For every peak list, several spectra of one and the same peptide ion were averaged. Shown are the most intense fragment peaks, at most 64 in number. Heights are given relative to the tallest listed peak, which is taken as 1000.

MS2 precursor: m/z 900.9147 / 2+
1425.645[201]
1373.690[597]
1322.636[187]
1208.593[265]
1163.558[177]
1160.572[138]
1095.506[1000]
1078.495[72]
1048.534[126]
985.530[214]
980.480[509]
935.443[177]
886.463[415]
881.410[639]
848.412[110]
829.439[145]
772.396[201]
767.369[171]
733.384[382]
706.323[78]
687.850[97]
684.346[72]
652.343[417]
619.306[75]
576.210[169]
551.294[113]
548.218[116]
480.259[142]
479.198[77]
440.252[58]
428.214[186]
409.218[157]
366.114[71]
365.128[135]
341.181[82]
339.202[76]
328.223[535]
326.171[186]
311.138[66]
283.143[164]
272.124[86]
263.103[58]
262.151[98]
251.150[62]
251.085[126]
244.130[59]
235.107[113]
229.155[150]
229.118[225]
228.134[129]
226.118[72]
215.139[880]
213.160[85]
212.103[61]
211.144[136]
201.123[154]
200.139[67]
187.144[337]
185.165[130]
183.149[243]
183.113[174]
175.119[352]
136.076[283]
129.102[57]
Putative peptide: LDFCNLDVNDTAAFSR, 99%
Modified residues: none | Chemical formula: C77H117N21O27S | Monoisotopic mass: 1799.8148 Da | Explained intensity: 41% | From protein: Glucose-6-phosphate 1-dehydrogenase (zwf, P0AC53)
Fragment annotation: 175.119 is y1, 262.151 is y2, 409.218 is y3, 480.259 is y4, 551.294 is y5, 652.343 is y6, 767.369 is y7, 881.410 is y8, 980.480 is y9, 1095.506 is y10, 1208.593 is y11, 1322.636 is y12, 1425.645 is y13, 229.118 is b2, 479.198 is b4, 706.323 is b6, 576.210 is b5-NH3, 201.123 is a2, 226.118 is TAA-H2O internal, 244.130 is TAA internal, 365.128 is FCN internal, 366.114 is DFC internal

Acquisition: The material is from Escherichia coli. Fragmentation mode: HCD.